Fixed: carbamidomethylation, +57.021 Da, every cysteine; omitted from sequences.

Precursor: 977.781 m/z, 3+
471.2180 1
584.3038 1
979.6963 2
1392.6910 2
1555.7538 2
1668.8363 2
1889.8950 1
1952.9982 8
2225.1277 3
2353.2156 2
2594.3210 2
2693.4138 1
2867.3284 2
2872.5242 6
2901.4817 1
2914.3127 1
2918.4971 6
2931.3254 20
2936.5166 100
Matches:
  TTFAWHTEDM[Oxidation]DLYSINYLHFGEPK [tentative]
Peak labels: [(2931.3254, "p+")]

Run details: Organism: Mus musculus. Experimental condition: treatment: proximity-dependent biotinylation of Lima1 interactors; extract: anti-biotin antibody enrichment of biotinylated peptides. Cleavage enzyme: trypsin. Instrument = timsTOF Pro. These are deconvoluted peaks, so an ion of higher charge, the precursor included, can appear at its 1+ m/z.